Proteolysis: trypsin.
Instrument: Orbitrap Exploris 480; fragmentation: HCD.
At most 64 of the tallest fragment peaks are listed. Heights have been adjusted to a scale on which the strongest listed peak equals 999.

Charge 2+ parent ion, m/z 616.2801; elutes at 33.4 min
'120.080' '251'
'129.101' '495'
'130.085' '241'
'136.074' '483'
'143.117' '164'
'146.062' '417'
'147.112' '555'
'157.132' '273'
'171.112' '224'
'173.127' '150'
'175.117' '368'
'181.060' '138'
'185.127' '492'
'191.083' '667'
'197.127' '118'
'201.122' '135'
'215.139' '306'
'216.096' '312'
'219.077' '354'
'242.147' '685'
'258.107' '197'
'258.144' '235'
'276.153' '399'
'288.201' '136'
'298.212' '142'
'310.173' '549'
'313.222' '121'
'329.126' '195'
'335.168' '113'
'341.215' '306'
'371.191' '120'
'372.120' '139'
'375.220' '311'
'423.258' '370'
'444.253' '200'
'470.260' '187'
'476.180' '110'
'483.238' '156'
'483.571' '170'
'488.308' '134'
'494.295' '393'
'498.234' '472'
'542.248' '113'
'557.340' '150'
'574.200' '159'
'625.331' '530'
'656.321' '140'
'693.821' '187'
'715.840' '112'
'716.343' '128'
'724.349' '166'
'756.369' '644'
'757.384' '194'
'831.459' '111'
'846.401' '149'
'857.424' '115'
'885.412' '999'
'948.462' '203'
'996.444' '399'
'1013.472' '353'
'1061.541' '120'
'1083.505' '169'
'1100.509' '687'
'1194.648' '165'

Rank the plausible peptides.
MSQEMMALYK
ID confidence: 99%

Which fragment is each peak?
y1 at 147.112; y2 at 310.173; y3 at 423.258; y4 at 494.295; y5 at 625.331; y6 at 756.369; y7 at 885.412; y8 at 1013.472; y9 at 1100.509; b2 at 219.077; b4 at 476.180; y1-18 at 129.101; y1-17 at 130.085; y8-17 at 996.444; y8-18^2 at 498.234; y9-17^2 at 542.248; b3-18 at 329.126; a2 at 191.083; internal AL-28 at 157.132; internal AL at 185.127; internal SQ at 216.096; internal QE at 258.107; imm Y at 136.074